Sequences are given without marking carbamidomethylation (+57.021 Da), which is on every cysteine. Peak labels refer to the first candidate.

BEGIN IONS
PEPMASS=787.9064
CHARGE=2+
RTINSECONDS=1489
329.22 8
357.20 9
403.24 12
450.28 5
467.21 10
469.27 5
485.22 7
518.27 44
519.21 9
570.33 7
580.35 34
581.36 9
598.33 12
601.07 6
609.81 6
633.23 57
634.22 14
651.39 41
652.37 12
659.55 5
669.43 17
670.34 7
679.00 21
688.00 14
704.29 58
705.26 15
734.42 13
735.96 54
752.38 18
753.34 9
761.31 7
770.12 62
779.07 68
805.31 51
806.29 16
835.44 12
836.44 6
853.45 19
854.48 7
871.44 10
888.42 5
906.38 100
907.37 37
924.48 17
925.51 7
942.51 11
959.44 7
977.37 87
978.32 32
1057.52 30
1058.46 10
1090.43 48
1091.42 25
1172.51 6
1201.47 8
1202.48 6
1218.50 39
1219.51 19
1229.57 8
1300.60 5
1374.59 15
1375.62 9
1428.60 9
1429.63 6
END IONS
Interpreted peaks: 357.20: b4, 403.24: y4 or y8²⁺, 467.21: b5-H2O, 485.22: b5, 518.27: y5, 519.21: y5 iso1, 570.33: a6, 580.35: b6-H2O, 598.33: b6, 609.81: y12²⁺, 633.23: y6, 634.22: y6 iso1, 651.39: b7-H2O, 659.55: y13²⁺, 669.43: b7, 670.34: b7 iso1, 679.00: y14-H2O²⁺, 688.00: y14²⁺, 704.29: y7, 705.26: y7 iso1, 752.38: b8-H2O, 779.07: precursor-H2O²⁺, 805.31: y8, 806.29: y8 iso1, 853.45: b9-H2O, 871.44: b9, 888.42: y9-H2O, 906.38: y9, 907.37: y9 iso1, 924.48: b10-H2O, 942.51: b10, 959.44: y10-H2O, 977.37: y10, 978.32: y10 iso1, 1057.52: b11, 1058.46: b11 iso1, 1090.43: y11, 1091.42: y11 iso1, 1172.51: b12, 1218.50: y12, 1219.51: y12 iso1, 1229.57: b13, 1374.59: y14, 1375.62: y14 iso1, 1428.60: b15, 1429.63: b15 iso1
Putative peptide: TVGVQLATTADN(+0.98)GAQK
Confidence: very strong
Mods: deamidation on N12; Formula: C65H111N19O26; Calculated mass: 1573.7948 Da; Error: +2.2 ppm; Bonds covered: 13 of 15; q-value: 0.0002

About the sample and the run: Source organism: Eubacterium limosum. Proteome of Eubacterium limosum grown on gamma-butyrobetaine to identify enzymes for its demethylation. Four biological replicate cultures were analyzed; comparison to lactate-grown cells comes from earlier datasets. The sample: strain: ATCC 8486; genome: CP019962.1; material: cells; treatment: gamma-butyrobetaine as growth substrate; dose: 50 mM; medium: defined anaerobic low salt medium. Proteins were proteolysed with trypsin. Mass spectrometer used: Orbitrap Fusion. Expect fragment mass errors of up to 0.5 m/z.